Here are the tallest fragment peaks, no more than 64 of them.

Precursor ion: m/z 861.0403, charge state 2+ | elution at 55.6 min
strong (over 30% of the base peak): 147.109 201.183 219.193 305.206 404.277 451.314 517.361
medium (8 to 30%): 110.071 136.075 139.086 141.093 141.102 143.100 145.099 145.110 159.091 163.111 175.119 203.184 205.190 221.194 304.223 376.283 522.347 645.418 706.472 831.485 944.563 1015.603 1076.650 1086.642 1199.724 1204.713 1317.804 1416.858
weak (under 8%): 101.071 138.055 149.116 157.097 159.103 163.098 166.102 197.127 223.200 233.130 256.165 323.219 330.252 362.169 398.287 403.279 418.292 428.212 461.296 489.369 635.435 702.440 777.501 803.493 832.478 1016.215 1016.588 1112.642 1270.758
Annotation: 451.314 y1; 522.347 y2; 635.435 y3; 706.472 y4; 777.501 y5; 1076.650 y8; 1204.713 y9; 1317.804 y10; 404.277 b1; 517.361 b2; 645.418 b3; 702.440 b4; 831.485 b5; 944.563 b6; 1015.603 b7; 1086.642 b8; 1199.724 b9; 1270.758 b10; 376.283 a1; 489.369 a2; 256.165 internal-LAA; 428.212 internal-LQGE; 101.071 imm Q
Ranking:
#1 (+304.21)-VLQGELAALAK(+304.21) (very strong, 99%)
Elemental formula: C64[13C]14H137N19[15N]2O21; Mass error: -2.8 ppm; Bonds covered: 10 of 10; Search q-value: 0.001; Residues whose order the peaks leave open: none

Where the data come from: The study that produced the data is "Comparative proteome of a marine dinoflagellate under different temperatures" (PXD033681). The sample material stems from Prorocentrum donghaiense. Sample details: material: cells; medium: K medium in filtered seawater (30 psu); itraq mix: 19, 22, 25 and 28 °C, two biological replicates each. Digestion of the proteins employed trypsin. The fragmentation method was HCD, and the measurements were made on Q Exactive.